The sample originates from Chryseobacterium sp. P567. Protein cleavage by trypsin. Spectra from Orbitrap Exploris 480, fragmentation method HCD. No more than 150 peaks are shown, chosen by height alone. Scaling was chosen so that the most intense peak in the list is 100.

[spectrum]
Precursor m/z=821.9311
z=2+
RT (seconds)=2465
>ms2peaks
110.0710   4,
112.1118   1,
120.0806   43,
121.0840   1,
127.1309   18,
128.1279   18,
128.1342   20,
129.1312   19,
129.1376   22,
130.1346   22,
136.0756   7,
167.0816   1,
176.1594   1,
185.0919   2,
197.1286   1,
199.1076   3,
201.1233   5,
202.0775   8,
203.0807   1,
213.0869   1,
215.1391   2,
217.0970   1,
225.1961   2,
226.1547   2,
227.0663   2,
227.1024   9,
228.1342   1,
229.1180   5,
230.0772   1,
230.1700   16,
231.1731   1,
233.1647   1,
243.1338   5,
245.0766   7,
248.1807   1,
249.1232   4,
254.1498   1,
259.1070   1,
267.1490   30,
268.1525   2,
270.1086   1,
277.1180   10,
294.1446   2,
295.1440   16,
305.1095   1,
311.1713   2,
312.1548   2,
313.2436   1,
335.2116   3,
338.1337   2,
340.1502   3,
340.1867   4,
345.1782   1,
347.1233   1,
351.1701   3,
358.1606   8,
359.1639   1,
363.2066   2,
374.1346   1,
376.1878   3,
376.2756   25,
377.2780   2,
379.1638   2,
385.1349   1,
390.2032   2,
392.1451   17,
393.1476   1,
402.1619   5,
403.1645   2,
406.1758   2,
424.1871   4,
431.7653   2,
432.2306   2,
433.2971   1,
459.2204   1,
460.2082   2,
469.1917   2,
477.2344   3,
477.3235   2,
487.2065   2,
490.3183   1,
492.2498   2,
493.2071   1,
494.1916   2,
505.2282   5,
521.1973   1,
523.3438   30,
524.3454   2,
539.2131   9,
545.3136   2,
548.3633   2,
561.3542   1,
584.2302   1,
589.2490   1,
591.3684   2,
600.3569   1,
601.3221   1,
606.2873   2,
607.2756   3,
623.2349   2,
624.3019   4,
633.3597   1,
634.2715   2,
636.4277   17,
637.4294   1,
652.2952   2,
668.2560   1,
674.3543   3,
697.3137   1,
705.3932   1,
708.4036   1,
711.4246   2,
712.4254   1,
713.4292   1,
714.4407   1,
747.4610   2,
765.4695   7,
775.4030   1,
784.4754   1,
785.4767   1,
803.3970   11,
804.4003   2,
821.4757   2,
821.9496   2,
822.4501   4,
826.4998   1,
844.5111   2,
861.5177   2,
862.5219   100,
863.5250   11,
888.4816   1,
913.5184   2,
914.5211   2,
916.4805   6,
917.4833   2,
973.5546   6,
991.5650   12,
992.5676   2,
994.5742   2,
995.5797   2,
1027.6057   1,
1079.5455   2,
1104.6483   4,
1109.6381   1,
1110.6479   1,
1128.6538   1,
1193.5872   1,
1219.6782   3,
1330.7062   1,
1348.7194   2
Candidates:
1) FFEDLEPEIFK[TMT6plex] (prob. 99%)
PTMs: a TMT 6/10/11-plex tag on K11 | Chemical formula: C77[13C]4H116N13[15N]O22 | Calculated monoisotopic mass: 1641.8493 Da | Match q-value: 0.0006 | Order taken from the database: none
Matched peaks: 120.0806 -> F immonium; 121.0840 -> F immonium M+1; 127.1309 -> reporter ion; 128.1279 -> reporter ion; 128.1342 -> reporter ion; 129.1312 -> reporter ion; 129.1376 -> reporter ion; 130.1346 -> reporter ion; 199.1076 -> int EP-CO; 201.1233 -> int DL-CO; 215.1391 -> int LE-CO; 227.0663 -> int ED-H2O; 227.1024 -> int EP; 229.1180 -> int DL; 230.1700 -> intact tag; 231.1731 -> intact tag M+1; 243.1338 -> int LE; 245.0766 -> int ED; 249.1232 -> int FE-CO; 259.1070 -> int FE-H2O; 267.1490 -> a2; 268.1525 -> a2 M+1; 277.1180 -> int FE; 295.1440 -> b2; 340.1502 -> int EDL-H2O; 340.1867 -> int LEP; 358.1606 -> int EDL; 359.1639 -> int EDL M+1; 374.1346 -> int FED-H2O; 376.2756 -> y1; 377.2780 -> y1 M+1; 390.2032 -> int EIF; 392.1451 -> int FED; 393.1476 -> int FED M+1; 406.1758 -> b3-H2O; 424.1871 -> b3; 431.7653 -> y5 2+; 487.2065 -> int EDLE; 505.2282 -> int FEDL; 521.1973 -> b4-H2O; 523.3438 -> y2; 524.3454 -> y2 M+1; 539.2131 -> b4; 624.3019 -> a5; 636.4277 -> y3; 637.4294 -> y3 M+1; 652.2952 -> b5; 747.4610 -> y4-H2O; 765.4695 -> y4; 844.5111 -> y5-H2O; 862.5219 -> y5; 863.5250 -> y5 M+1; 973.5546 -> y6-H2O; 991.5650 -> y6; 992.5676 -> y6 M+1; 1104.6483 -> y7; 1219.6782 -> y8; 1330.7062 -> y9-H2O; 1348.7194 -> y9